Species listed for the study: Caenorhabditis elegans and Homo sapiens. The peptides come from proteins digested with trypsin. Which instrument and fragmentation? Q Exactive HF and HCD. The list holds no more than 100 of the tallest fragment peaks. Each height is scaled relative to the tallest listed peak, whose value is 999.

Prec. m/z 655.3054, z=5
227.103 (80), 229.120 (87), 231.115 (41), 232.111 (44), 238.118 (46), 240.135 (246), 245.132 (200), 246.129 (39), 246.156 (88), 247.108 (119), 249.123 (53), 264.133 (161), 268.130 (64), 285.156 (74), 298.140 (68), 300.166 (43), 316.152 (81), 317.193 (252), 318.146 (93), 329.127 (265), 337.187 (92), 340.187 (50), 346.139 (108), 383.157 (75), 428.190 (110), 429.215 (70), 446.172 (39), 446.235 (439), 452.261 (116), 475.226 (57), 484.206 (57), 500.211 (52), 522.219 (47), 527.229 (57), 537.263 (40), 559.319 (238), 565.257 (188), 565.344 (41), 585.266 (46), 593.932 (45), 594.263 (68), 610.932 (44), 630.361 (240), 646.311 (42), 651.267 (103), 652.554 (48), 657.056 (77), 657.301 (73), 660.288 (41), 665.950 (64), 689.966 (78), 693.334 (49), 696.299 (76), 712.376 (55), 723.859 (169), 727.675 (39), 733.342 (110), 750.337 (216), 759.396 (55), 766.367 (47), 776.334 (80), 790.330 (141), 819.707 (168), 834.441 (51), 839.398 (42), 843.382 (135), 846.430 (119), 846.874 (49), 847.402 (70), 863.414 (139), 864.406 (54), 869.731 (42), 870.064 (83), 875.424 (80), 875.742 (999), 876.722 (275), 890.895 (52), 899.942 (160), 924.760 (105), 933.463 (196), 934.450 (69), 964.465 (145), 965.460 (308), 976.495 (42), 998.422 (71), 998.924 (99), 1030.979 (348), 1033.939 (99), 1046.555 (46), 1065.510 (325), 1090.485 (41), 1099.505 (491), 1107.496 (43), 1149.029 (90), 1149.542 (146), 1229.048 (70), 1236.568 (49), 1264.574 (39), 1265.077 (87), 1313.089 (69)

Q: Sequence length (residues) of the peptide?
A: It contains 29 residues.

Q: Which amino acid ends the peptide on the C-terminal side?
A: That is arginine (R).

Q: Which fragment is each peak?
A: {"246.156": "y2 +AR", "317.193": "y3 +A", "446.235": "y4 +E", "559.319": "y5 +L", "630.361": "y6 +A", "759.396": "y7 +E", "846.430": "y8 +S", "933.463": "y9 +S", "1046.555": "y10 +L", "899.942": "y16++", "965.460": "y17++ +M", "1030.979": "y18++ +M", "1099.505": "y19++ +H", "733.342": "y19+++", "1149.029": "y20++ +V", "766.367": "y20+++", "1229.048": "y21++ +C[Carbamidomethyl]", "819.707": "y21+++", "1264.574": "y22++ +A", "843.382": "y22+++", "1313.089": "y23++ +P", "875.742": "y23+++", "924.760": "y24+++ +F", "285.156": "b3 +ANV", "300.166": "y3-NH3", "429.215": "y4-NH3", "268.130": "b3-NH3", "383.157": "b4-NH3", "484.206": "b5-NH3", "249.123": "internal-TF", "298.140": "internal-VDT-H2O", "316.152": "internal-VDT", "329.127": "internal-PAC[Carbamidomethyl]", "565.257": "internal-PAC[Carbamidomethyl]VH", "696.299": "internal-PAC[Carbamidomethyl]VHM", "1265.077": "y22++ iso1"}

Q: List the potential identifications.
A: {"ANVDTFPAC[Carbamidomethyl]VHMMSNEREHLSSEALEAAR": 0.99}
Another precursor seems to contribute: QYPEPIEMTYM[Oxidation]LPAHK (3+), giving y4 452.261, y5 565.344, y6 712.376, y8 976.495, y10 1236.568